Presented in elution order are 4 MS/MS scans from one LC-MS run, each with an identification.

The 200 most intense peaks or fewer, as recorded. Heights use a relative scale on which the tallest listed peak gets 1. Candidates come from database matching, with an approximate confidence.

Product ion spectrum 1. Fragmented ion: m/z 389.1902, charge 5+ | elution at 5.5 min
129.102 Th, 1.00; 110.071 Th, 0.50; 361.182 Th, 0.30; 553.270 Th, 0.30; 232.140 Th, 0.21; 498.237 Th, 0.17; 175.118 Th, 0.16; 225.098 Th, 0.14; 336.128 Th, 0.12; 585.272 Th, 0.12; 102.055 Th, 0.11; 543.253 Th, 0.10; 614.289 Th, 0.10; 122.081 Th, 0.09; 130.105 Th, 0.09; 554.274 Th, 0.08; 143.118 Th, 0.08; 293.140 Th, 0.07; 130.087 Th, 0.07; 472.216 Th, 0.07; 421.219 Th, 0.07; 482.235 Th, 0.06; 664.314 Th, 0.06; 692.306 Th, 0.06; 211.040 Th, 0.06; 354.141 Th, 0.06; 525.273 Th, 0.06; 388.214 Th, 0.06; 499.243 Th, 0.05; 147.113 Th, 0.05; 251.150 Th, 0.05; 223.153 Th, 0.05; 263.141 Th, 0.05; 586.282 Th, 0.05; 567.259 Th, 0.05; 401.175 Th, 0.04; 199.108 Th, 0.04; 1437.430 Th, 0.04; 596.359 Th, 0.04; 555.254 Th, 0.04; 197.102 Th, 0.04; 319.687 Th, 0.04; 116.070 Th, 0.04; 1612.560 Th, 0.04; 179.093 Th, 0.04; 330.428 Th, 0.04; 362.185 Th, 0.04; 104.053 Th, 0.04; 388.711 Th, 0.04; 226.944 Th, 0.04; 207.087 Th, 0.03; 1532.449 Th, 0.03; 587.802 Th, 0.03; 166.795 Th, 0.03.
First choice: AKESHLPERDGHSHEGR, probability 0.90
Modifications: none; Stretches of unproven order: A1-H5, L6-H12
Matched peaks:
imm. E	102.055
imm. H	110.071
y1	175.118
y2	232.140
y5^2	293.140
internal ESH-18	336.128
internal ESH	354.141
y3	361.182
y3 iso1	362.185
internal ERD	401.175
b13^3	482.235
y4	498.237
y4 iso1	499.243
a5	525.273
b5	553.270
b5 iso1	554.274
internal PERDG	555.254
y5-18	567.259
y5	585.272
internal PERDGH	692.306

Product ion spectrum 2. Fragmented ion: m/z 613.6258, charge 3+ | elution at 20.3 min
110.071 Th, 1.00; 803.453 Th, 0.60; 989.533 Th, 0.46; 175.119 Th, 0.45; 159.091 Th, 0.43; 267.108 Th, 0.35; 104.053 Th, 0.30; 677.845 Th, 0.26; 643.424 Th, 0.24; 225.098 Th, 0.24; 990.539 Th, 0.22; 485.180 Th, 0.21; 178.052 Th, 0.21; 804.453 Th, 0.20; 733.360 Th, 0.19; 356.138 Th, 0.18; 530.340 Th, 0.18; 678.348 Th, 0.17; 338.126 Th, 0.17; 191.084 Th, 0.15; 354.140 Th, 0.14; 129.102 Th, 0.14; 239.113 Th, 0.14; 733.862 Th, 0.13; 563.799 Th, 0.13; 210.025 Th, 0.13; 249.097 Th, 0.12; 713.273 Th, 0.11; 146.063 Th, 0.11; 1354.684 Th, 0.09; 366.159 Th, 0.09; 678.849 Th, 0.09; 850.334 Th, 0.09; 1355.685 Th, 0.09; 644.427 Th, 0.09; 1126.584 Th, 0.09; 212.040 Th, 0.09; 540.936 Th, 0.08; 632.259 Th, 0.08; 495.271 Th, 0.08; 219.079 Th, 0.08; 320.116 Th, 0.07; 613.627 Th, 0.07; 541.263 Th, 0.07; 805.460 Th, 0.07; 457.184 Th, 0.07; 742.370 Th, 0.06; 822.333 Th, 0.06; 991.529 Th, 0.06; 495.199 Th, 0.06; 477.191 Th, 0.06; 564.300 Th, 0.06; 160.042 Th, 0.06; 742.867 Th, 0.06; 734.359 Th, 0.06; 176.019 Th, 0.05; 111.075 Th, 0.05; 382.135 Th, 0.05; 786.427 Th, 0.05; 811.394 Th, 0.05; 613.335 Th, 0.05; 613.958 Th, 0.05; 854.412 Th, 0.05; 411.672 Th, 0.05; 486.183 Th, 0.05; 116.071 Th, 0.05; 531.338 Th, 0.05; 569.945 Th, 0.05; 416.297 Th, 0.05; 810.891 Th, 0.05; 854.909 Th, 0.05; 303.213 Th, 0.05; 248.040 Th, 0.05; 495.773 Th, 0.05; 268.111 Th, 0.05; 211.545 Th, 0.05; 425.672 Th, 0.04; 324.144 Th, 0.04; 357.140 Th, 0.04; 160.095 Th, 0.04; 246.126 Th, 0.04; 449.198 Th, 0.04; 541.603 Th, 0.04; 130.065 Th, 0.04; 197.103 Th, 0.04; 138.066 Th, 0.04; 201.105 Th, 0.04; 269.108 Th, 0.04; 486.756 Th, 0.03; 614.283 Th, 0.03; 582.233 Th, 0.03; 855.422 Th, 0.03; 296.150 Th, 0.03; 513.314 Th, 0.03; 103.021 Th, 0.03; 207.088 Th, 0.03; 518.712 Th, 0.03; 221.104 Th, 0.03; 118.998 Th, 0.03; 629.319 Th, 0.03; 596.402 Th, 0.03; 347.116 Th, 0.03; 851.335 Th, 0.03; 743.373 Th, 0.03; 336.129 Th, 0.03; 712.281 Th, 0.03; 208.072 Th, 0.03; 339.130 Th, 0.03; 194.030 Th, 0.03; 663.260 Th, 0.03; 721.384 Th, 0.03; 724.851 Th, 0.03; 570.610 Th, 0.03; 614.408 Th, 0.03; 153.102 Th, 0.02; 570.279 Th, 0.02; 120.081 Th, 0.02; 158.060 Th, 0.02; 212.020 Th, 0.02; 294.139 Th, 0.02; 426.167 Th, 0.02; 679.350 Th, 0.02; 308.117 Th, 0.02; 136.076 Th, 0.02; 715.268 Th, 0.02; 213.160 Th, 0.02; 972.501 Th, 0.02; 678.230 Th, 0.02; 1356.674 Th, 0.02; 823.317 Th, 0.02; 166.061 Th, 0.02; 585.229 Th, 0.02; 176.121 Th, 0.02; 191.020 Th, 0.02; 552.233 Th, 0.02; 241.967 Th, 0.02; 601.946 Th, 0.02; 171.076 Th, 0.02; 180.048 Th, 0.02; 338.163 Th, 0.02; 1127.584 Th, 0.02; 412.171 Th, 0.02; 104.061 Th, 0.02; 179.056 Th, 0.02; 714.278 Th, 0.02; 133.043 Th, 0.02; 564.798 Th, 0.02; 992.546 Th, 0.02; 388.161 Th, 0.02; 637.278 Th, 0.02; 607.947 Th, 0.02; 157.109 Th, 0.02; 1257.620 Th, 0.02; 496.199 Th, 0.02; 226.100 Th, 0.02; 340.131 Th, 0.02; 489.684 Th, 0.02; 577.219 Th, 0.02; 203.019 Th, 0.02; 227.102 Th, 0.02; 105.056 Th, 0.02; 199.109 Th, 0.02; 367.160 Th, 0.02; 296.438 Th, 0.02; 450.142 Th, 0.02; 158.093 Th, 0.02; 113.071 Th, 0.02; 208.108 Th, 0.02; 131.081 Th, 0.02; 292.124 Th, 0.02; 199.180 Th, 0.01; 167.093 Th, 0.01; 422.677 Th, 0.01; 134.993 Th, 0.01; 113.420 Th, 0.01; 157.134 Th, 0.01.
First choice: MSHEPMHWC(cam)LNLKR, probability 0.99
Modifications: carbamidomethylation on C9; Stretches of unproven order: none
Matched peaks:
imm. M	104.053
imm. M iso1	105.056
imm. H	110.071
imm. H iso1	111.075
imm. C(cam)	133.043
y1-18	157.109
y1-17	158.093
imm. W	159.091
imm. W iso1	160.095
y1	175.119
y1 iso1	176.121
a2	191.084
internal SH-28	197.103
internal EP-28	199.109
internal SH-18	207.088
b2	219.079
internal SH	225.098
internal SH iso1	226.100
internal EP	227.102
internal HE-28	239.113
internal HE-18	249.097
internal HE	267.108
internal HE iso1	268.111
internal MH	269.108
internal HW-28	296.150
y2	303.213
internal HW	324.144
internal SHE-18	336.129
b3-18	338.126
b3-18 iso1	339.130
internal WC(cam)	347.116
internal SHE	354.140
b3	356.138
b3 iso1	357.140
internal PMH	366.159
internal PMH iso1	367.160
internal C(cam)LN	388.161
y3	416.297
b7^2	425.672
a4	457.184
b4	485.180
b4 iso1	486.183
y7-17^2	486.756
internal HEPM	495.199
y7^2	495.271
y7^2 iso1	495.773
internal HEPM iso1	496.199
y4-17	513.314
b8^2	518.712
y4	530.340
y4 iso1	531.338
y12^3	540.936
y8^2	563.799
y8^2 iso1	564.300
y8^2 iso2	564.798
y13^3	569.945
y13^3 iso1	570.279
y13^3 iso2	570.610
b5	582.233
precursor-17^3	607.947
precursor^3	613.627
precursor^3 iso1	613.958
y9^2	629.319
y5	643.424
y5 iso1	644.427
y10^2	677.845
y10^2 iso1	678.348
y10^2 iso2	678.849
y10^2 iso3	679.350
b11^2	712.281
b6	713.273
b6 iso1	714.278
y11-18^2	733.360
y11-18^2 iso1	733.862
y11-18^2 iso2	734.359
y11^2	742.370
y11^2 iso1	742.867
y11^2 iso2	743.373
y6-17	786.427
y6	803.453
y6 iso1	804.453
y6 iso2	805.460
y12^2	810.891
y12^2 iso1	811.394
a7	822.333
b7	850.334
b7 iso1	851.335
y13^2	854.412
y13^2 iso1	854.909
y7-17	972.501
y7	989.533
y7 iso1	990.539
y8	1126.584
y8 iso1	1127.584
y9	1257.620
y10	1354.684
y10 iso1	1355.685

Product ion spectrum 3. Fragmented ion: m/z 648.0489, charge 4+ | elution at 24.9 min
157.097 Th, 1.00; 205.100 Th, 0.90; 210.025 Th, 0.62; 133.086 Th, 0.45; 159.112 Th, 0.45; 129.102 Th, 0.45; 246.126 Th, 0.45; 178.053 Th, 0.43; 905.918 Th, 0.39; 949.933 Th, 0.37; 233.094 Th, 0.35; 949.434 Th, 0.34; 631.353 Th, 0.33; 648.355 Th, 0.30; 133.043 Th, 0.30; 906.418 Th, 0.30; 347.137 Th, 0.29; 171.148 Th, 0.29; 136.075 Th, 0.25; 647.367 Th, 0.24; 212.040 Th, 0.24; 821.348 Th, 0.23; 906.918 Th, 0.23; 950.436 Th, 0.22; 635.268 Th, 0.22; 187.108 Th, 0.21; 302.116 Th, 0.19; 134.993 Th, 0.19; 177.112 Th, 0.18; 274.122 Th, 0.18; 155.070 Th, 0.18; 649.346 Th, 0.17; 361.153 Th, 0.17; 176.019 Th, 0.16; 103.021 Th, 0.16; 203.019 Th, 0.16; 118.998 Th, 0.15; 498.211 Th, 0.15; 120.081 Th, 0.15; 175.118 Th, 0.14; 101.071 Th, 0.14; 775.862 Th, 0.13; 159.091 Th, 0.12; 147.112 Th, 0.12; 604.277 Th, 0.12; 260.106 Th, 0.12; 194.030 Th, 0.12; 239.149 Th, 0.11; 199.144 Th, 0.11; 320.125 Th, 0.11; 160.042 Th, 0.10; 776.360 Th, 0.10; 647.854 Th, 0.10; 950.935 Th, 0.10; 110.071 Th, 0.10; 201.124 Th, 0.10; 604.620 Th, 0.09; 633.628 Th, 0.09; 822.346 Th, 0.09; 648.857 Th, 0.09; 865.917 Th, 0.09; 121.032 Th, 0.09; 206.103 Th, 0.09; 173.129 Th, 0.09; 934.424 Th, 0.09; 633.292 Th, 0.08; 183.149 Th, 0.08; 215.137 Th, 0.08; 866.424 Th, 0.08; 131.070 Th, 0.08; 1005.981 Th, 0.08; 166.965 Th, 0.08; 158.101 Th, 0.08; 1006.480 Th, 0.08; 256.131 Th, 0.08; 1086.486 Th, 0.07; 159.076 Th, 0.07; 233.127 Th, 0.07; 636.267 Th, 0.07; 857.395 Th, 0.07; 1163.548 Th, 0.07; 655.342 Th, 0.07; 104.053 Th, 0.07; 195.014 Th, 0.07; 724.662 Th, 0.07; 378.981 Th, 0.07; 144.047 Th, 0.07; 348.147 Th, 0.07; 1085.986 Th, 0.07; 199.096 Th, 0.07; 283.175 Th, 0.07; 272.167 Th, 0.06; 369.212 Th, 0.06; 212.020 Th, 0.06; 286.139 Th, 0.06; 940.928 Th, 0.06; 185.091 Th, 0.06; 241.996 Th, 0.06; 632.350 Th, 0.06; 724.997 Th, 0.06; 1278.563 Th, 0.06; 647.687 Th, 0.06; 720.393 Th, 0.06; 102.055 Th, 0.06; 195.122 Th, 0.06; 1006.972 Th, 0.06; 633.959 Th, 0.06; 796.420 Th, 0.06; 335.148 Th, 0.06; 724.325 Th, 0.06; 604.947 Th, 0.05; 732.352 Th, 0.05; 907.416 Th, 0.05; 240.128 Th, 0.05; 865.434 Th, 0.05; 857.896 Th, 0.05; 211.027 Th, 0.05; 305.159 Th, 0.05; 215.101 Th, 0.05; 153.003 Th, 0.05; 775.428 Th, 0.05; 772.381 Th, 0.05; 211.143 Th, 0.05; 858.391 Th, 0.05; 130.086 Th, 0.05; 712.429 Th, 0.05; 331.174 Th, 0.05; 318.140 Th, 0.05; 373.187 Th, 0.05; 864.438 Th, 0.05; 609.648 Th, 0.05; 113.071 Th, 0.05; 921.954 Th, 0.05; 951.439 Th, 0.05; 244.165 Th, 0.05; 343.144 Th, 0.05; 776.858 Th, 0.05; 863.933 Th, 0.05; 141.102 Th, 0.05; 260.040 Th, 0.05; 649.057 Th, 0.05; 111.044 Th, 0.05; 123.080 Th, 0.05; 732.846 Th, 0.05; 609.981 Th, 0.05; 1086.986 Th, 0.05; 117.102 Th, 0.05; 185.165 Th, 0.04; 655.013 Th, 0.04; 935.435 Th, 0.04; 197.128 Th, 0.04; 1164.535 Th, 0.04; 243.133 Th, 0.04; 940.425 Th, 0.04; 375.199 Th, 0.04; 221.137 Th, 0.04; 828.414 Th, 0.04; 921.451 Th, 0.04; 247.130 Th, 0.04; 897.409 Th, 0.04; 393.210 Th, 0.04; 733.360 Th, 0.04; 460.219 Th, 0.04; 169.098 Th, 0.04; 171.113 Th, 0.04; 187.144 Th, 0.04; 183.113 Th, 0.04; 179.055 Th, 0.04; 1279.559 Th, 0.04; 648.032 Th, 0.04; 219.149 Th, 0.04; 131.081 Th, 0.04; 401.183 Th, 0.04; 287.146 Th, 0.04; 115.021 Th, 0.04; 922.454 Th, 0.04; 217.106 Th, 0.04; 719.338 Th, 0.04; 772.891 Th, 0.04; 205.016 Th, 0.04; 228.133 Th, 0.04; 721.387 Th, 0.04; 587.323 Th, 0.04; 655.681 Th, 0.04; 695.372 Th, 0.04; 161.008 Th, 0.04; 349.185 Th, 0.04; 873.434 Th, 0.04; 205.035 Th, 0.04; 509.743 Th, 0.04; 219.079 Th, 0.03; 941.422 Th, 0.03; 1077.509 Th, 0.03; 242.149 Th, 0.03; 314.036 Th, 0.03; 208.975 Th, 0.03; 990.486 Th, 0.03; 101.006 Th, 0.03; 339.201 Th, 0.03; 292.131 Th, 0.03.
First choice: TMSVC(cam)ISPYSGKDTQIWHYC(cam)R, probability 0.99
Modifications: carbamidomethylation on C5 and carbamidomethylation on C20; Stretches of unproven order: T1-M2, G11-K12, T14-Q15
Matched peaks:
imm. Q	101.071
imm. M	104.053
imm. H	110.071
imm. C(cam)	133.043
imm. Y	136.075
imm. W	159.091
y1	175.118
a2	205.100
a2 iso1	206.103
b2	233.094
a3	292.131
b3-18	302.116
y4^2	318.140
b3	320.125
y2	335.148
internal C(cam)IS-18	343.144
internal SVC(cam)	347.137
internal C(cam)IS	361.153
internal VC(cam)I	373.187
b4-18	401.183
internal SVC(cam)I	460.219
y3	498.211
y14^3	604.277
y15^3	633.292
y15^3 iso1	633.628
y15^3 iso2	633.959
y4	635.268
y4 iso1	636.267
y17^3	724.325
y17^3 iso1	724.662
y17^3 iso2	724.997
y11^2	732.352
y12^2	775.862
y12^2 iso1	776.360
y12^2 iso2	776.858
y5	821.348
y5 iso1	822.346
y13^2	857.395
y13^2 iso1	857.896
y13^2 iso2	858.391
y14-17^2	897.409
y14^2	905.918
y14^2 iso1	906.418
y14^2 iso2	906.918
y14^2 iso3	907.416
y6	934.424
y6 iso1	935.435
y15-18^2	940.425
y15-17^2	940.928
y15-17^2 iso1	941.422
y15^2	949.434
y15^2 iso1	949.933
y15^2 iso2	950.436
y15^2 iso3	950.935
y16^2	1005.981
y16^2 iso1	1006.480
y17^2	1085.986
y17^2 iso1	1086.486
y17^2 iso2	1086.986
y8	1163.548
y9	1278.563
y9 iso1	1279.559

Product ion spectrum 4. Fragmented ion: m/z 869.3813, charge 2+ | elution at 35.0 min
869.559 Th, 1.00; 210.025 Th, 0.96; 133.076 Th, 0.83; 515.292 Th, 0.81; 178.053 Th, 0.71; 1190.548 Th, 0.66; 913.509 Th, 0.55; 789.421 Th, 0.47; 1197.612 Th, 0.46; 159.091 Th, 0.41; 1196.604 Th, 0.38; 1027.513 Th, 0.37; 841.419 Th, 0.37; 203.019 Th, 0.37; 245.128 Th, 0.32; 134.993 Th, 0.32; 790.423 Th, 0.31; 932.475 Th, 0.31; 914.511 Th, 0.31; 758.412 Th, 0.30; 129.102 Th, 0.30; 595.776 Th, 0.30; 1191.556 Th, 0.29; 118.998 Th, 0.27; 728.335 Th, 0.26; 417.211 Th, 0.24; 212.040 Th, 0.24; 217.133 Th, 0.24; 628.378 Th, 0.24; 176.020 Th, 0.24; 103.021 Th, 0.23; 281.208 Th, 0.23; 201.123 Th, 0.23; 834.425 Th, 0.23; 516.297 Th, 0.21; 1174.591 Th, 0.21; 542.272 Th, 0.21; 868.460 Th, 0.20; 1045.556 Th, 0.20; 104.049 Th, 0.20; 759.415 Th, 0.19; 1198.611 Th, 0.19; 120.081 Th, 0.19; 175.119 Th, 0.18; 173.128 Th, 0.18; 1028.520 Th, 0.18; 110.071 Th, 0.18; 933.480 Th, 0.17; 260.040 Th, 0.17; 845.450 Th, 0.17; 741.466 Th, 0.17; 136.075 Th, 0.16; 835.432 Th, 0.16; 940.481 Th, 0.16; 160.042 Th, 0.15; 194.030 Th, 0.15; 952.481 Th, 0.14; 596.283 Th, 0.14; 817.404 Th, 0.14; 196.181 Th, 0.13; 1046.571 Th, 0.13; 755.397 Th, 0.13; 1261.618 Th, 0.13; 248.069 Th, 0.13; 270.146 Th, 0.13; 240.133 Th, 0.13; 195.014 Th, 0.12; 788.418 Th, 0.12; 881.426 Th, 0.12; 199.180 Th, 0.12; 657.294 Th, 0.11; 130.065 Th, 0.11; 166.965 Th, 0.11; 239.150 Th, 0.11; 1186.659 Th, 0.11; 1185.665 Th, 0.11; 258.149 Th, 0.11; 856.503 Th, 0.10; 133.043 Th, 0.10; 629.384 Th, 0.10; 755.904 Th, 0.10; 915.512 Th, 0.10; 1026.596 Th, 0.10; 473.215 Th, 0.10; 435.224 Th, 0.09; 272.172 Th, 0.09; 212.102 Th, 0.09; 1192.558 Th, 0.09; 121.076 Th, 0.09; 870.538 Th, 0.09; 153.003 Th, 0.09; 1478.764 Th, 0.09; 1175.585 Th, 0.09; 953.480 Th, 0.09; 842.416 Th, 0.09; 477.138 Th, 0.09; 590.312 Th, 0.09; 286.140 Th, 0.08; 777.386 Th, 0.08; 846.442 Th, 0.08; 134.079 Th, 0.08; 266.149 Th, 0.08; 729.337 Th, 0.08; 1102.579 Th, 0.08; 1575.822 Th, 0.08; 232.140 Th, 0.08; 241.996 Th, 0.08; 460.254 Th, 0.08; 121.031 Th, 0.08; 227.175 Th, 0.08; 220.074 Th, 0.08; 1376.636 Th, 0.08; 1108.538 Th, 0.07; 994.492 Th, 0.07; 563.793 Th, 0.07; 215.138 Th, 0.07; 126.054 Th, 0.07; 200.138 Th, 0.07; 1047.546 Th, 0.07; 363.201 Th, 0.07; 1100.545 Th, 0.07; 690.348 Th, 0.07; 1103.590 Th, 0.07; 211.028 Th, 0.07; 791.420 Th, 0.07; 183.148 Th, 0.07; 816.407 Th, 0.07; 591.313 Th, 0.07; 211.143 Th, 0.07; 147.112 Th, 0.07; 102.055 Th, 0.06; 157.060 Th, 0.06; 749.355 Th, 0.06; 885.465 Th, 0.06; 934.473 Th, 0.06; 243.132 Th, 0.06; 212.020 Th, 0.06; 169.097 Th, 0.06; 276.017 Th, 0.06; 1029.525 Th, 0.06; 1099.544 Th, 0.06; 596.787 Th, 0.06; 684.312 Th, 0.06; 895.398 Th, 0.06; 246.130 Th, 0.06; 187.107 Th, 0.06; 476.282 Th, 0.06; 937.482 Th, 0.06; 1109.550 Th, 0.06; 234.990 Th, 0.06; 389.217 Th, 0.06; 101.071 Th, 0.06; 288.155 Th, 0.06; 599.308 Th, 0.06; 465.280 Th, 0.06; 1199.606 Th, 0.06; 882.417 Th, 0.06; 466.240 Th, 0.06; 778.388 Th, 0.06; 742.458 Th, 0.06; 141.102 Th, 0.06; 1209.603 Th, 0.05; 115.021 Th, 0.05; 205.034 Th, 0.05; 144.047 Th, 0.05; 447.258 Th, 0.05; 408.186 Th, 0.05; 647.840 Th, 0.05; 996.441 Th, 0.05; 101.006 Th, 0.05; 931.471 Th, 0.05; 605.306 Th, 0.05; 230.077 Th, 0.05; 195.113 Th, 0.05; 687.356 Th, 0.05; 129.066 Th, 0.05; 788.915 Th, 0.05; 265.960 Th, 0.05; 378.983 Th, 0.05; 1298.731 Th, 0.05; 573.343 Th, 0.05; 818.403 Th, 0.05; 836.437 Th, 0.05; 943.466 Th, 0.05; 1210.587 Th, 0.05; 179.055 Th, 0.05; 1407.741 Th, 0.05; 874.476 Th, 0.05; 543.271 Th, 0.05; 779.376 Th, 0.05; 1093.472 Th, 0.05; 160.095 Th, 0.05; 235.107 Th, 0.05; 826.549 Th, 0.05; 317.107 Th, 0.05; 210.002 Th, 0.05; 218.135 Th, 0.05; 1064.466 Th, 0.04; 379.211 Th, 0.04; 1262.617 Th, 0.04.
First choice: C(cam)SNDSFSVIADYFGR, probability 0.90
Modifications: carbamidomethylation on C1; Stretches of unproven order: C1-S2
Matched peaks:
imm. F	120.081
a1	133.043
imm. Y	136.075
y1	175.119
a2	220.074
y2	232.140
b2	248.069
y3	379.211
b4	477.138
y4	542.272
y4 iso1	543.271
y5	657.294
y6	728.335
y6 iso1	729.337
y7	841.419
y7 iso1	842.416
y8	940.481
y9	1027.513
y9 iso1	1028.520
y9 iso2	1029.525
y10	1174.591
y10 iso1	1175.585
y11	1261.618
y11 iso1	1262.617
y12	1376.636
Probably co-isolated: SISFIPPDGEFELMR, 2+, precursor 869.43. Ions: b2 201.123, b3 288.155, b4 435.224, y8 996.441, y10 1190.548

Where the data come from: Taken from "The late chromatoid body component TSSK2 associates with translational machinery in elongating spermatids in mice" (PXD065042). The biological source of the sample is Mus musculus. Recorded for this sample: strain: C57BL/6; material: testis lysate; treatment: anti-TSSK2 immunoprecipitation; extract: co-immunoprecipitation on Protein G beads. Protease: trypsin. Note that the data were acquired on Q Exactive HF with HCD fragmentation.